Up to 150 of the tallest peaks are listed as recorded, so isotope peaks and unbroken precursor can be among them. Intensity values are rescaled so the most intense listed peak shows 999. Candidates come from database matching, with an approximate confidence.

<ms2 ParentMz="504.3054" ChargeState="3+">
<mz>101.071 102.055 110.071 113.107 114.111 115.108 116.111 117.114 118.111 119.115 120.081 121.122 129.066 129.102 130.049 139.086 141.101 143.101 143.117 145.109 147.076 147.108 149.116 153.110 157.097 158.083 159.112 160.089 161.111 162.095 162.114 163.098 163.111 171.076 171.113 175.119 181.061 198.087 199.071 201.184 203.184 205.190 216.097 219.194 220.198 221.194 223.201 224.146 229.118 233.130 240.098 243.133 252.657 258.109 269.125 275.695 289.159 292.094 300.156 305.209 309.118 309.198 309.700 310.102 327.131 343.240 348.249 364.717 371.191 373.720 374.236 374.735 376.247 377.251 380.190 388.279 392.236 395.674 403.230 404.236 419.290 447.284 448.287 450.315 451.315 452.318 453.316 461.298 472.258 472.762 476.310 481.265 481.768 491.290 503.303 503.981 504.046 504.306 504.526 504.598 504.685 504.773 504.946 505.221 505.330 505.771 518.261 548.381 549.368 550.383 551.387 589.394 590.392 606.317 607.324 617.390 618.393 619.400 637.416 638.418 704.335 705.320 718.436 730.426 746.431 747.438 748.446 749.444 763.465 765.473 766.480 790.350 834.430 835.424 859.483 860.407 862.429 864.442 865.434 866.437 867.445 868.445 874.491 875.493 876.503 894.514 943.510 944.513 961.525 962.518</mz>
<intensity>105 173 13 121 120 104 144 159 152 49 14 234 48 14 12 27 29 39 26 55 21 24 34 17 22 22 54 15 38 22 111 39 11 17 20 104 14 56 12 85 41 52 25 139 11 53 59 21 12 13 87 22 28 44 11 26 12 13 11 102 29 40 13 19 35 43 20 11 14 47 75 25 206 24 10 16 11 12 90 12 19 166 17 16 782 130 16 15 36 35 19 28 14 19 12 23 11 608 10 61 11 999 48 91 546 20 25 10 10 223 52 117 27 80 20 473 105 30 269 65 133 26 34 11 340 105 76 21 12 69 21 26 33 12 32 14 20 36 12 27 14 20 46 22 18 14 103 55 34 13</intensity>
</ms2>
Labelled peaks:
101.071 imm(Q)
102.055 imm(E)
113.107 reporter ion
114.111 reporter ion
115.108 reporter ion
116.111 reporter ion
117.114 reporter ion
118.111 reporter ion
119.115 reporter ion
121.122 reporter ion
129.066 int AG
143.117 int GL-28
171.113 int GL
198.087 int QS-18
216.097 int QS
240.098 int EQ-18
243.133 int LE
258.109 int EQ
275.695 y_2^2
300.156 int GLE
305.209 intact tag
348.249 a_1
371.191 int LEQ
374.236 y_4-18^2
374.735 y_4-18^2 13C
376.247 b_1
377.251 b_1 13C
419.290 a_2
447.284 b_2
448.287 b_2 13C
451.315 y_1
452.318 y_1 13C
476.310 a_3
504.306 precursor^3
550.383 y_2
551.387 y_2 13C
589.394 a_4
590.392 a_4 13C
617.390 b_4
618.393 b_4 13C
619.400 y_3-18
637.416 y_3
638.418 y_3 13C
718.436 a_5
746.431 b_5
747.438 b_5 13C
748.446 b_5 13C2
749.444 b_5 13C3
765.473 y_4
766.480 y_4 13C
874.491 b_6
875.493 b_6 13C
876.503 b_6 13C2
894.514 y_5
943.510 b_7-18
944.513 b_7-18 13C
961.525 b_7
Best candidate: (itraq8)-AAGLEQSVK(itraq8)
Estimated probability: 99%
Lower-ranked matches: nothing close
Mods: an iTRAQ 8-plex tag on the N-terminus and an iTRAQ 8-plex tag on K9 | Formula: C52[13C]14H115N17[15N]2O20 | Precursor mass error: -2.1 ppm | Matched intensity: 59% | Bonds covered: 7 of 8 | Protein: GDP-mannose 4,6-dehydratase (PTTT1_LOCUS26943, A0A8J9T515) | Taxon: Phaeodactylum tricornutum

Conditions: Taxonomy: Phaeodactylum tricornutum. The sample: material: cells. Proteins were digested with trypsin. Spectra were acquired on LTQ Orbitrap Velos.